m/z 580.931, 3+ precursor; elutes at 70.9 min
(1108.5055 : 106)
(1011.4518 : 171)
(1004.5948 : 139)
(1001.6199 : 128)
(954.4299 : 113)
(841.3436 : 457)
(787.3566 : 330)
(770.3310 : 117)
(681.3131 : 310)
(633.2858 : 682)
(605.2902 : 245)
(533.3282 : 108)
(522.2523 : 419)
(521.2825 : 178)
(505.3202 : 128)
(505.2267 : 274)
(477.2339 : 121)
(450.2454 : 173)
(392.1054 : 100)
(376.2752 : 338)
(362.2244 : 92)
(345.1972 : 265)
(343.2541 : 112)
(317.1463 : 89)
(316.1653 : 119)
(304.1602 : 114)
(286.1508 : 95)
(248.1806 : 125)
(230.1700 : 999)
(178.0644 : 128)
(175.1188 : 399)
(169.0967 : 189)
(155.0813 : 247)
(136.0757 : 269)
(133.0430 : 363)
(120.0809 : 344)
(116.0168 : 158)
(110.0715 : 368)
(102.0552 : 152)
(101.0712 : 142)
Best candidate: [+229.1629]-DC[+57.0215]QPGLC[+57.0215]C[+57.0215]AFQR
How sure: 99%
Not ruled out: none found
Modifications: a TMT 6/10/11-plex tag on the N-terminus, carbamidomethylation on C2, carbamidomethylation on C7 and carbamidomethylation on C8; Molecular formula: C68[13C]4H114N21[15N]O22S3; Monoisotopic mass: 1739.7745 Da; Explained intensity: 66%; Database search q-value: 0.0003; Precursor neutral mass: 1739.771 Da; Order taken from the database: F10-Q11
Fragment assignments: {"imm. Q": 101.0712, "imm. F": 120.0809, "imm. C(cam)": 133.0430, "int(PG)": 155.0813, "y1": 175.1188, "whole tag": 230.1700, "y2-NH3": 286.1508, "b1": 345.1972, "int(C[+57.0215]C[+57.0215]A)": 392.1054, "y3": 450.2454, "a2": 477.2339, "b2": 505.2267, "y4": 521.2825, "a3": 605.2902, "b3": 633.2858, "y5": 681.3131, "b5-NH3": 770.3310, "b5": 787.3566, "y6": 841.3436, "y7": 954.4299, "y8": 1011.4518, "y9": 1108.5055}

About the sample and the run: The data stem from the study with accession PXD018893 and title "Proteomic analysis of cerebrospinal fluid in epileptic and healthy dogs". The analysed material came from Canis lupus familiaris. Cerebrospinal fluid proteomes of healthy dogs, dogs with idiopathic epilepsy with or without antiepileptic medication, and dogs with seizures due to structural brain abnormalities were compared. Individual samples were TMT-labelled and multiplexed with a pooled internal standard. Sample details: material: cerebrospinal fluid. The peptides result from digestion with trypsin. The instrument used was Q Exactive Plus.